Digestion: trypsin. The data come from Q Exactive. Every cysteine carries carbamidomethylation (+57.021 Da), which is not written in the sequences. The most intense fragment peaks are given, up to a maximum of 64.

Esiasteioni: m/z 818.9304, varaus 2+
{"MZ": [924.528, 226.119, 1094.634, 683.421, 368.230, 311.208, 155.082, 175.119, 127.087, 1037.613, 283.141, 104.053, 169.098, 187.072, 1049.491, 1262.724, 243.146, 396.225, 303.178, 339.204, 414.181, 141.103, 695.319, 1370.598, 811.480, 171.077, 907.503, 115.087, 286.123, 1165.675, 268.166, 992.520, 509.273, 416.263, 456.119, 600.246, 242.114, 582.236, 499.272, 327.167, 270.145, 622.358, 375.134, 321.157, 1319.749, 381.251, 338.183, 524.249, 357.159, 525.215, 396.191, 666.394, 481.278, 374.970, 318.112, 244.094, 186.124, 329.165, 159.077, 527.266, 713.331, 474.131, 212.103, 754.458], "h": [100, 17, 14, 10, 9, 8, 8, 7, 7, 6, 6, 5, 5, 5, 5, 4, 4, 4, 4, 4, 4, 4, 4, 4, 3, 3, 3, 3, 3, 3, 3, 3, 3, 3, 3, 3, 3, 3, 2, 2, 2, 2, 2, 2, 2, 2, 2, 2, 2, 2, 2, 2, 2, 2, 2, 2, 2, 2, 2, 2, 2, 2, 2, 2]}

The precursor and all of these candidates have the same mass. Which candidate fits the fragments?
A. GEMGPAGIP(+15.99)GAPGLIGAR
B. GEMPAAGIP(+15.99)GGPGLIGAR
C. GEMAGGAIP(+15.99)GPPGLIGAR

Selected: A, GEMGPAGIP(+15.99)GAPGLIGAR. Matched b and y ion counts: 17 for A, 7 for B and 7 for C.

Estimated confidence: 90%
Peak labels:
104.053: immonium M
127.087: int(GP-28)
141.103: int(PA-28)
155.082: int(GP)
159.077: a2
169.098: int(PA)
171.077: int(P(+15.99)G)
175.119: y1
187.072: b2
226.119: int(GPA)
242.114: int(P(+15.99)GA)
268.166: int(PGL)
283.141: int(GPAG)
286.123: int(MGP)
303.178: y3
318.112: b3
339.204: int(PAGI)
357.159: int(MGPA)
375.134: b4
381.251: int(PGLI)
396.191: int(P(+15.99)GAPG)
416.263: y4
509.273: int(PAGIP(+15.99)G)
525.215: b6-18
582.236: b7-18
600.246: b7
666.394: y7-17
683.421: y7
695.319: b8-18
713.331: b8
754.458: y8
811.480: y9
907.503: y10-17
924.528: y10
1037.613: y11
1094.634: y12
1165.675: y13
1262.724: y14
1319.749: y15